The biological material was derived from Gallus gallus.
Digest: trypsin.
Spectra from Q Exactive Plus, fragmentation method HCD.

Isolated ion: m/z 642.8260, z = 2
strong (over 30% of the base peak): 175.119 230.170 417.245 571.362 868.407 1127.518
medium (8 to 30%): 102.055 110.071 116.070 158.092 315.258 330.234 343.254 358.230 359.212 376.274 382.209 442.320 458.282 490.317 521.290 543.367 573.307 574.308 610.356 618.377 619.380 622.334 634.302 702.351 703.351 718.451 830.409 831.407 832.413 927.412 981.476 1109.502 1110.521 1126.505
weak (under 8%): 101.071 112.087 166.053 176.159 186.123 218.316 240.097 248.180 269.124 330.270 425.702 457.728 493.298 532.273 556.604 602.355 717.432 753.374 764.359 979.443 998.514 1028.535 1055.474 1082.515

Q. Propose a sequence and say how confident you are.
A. (+229.16)-QYTMDLER
Probability: 0.99

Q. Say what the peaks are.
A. 101.071 [immonium Q]; 102.055 [immonium E]; 112.087 [immonium R-NH3]; 158.092 [y1-NH3]; 175.119 [y1]; 230.170 [whole tag]; 330.234 [a1]; 358.230 [b1]; 417.245 [y3]; 493.298 [a2]; 521.290 [b2]; 532.273 [y4]; 622.334 [b3]; 634.302 [precursor-NH3^2]; 753.374 [b4]; 764.359 [y6]; 868.407 [b5]; 927.412 [y7]; 981.476 [b6]; 1110.521 [b7]

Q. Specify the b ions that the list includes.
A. b1, b2, b3, b4, b5, b6 and b7.

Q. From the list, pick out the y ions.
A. y1, y3, y4, y6 and y7.